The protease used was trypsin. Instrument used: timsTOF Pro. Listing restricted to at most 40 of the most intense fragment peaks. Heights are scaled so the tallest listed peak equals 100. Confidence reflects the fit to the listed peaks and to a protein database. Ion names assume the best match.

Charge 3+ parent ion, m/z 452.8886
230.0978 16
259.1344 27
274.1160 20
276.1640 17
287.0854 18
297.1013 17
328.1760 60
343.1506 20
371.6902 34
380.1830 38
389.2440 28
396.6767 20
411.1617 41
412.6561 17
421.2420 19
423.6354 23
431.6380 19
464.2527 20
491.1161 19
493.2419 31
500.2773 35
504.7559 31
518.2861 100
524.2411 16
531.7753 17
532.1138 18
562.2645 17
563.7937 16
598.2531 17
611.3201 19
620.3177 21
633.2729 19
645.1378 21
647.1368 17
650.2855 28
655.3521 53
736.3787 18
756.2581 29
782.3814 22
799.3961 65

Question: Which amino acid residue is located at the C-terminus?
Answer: It is arginine (R).

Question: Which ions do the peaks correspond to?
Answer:
276.1640 y2
389.2440 y3
518.2861 y4
655.3521 y5
328.1760 y5^2
371.6902 y6^2
799.3961 y7
464.2527 y8^2
259.1344 y2-17
500.2773 y4-18
782.3814 y7-17
598.2531 b5-17
343.1506 b6-17^2
274.1160 a2

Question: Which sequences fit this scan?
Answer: DWQKGSHELTR (prob. 99%)